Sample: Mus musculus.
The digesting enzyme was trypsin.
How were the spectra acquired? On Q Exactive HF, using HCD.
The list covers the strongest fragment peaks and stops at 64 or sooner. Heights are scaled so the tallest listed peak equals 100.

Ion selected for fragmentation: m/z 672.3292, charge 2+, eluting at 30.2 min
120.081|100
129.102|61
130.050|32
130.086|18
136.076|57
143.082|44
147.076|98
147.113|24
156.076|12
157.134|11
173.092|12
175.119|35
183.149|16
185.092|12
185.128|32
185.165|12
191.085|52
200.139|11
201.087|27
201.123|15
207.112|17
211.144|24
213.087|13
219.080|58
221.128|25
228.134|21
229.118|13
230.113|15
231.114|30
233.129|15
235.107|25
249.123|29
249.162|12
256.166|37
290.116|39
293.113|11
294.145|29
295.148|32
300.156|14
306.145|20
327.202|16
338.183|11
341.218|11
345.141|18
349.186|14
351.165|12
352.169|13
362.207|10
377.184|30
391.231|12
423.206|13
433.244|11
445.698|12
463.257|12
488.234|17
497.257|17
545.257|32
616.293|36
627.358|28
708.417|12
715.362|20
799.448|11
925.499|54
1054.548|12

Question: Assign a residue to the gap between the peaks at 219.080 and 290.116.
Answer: The gap amounts to 71.036; the matching residue is alanine (A) at residue mass 71.037.

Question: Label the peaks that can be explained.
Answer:
147.113  y1 +K
488.234  y4 +PDE
545.257  y5 +G
616.293  y6 +A
715.362  y7 +V
925.499  y9 +PL
463.257  y9^2
1054.548  y10 +E
219.080  b2 +SM
290.116  b3 +A
129.102  y1-H2O
130.086  y1-NH3
191.085  a2
228.134  internal VAG
341.218  internal LVAG

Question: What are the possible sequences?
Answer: {"SMAEPLVAGPDEK": "high, 99%"}